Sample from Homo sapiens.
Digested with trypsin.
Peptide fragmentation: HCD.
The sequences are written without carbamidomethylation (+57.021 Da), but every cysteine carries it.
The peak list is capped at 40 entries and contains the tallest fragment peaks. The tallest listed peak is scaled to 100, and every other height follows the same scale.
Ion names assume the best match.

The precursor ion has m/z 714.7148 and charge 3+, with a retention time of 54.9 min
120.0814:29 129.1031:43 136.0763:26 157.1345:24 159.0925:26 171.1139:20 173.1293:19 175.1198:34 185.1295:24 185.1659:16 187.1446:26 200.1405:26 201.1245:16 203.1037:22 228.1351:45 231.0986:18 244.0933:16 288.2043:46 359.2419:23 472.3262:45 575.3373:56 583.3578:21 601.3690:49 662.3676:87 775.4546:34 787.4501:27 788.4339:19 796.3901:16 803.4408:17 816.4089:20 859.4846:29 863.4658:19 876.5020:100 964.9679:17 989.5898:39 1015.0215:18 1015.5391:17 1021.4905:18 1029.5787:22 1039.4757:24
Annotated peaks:
y1 +R 175.1198
y2 +I 288.2043
y5 +GMV 575.3373
y6 +S 662.3676
y7 +I 775.4546
y8 +T 876.5020
y9 +I 989.5898
b2 +NL 228.1351
b7 796.3901
b9 +DQ 1039.4757
y8-NH3 859.4846
a2 200.1405
int(IS-CO) 173.1293
int(IS) 201.1245
int(DQ) 244.0933
Ranked matches:
  NLNPEDIDQLITISGMVIR picked at isotope +1 (0.90)
Elemental formula: C92H157N25O31S
Calculated monoisotopic mass: 2140.1198 Da
Protein match: DNA replication licensing factor MCM4 (MCM4, P33991)
Location: 273-291
Organism: Homo sapiens
Measured neutral mass: 2141.123 Da (M+1 peak)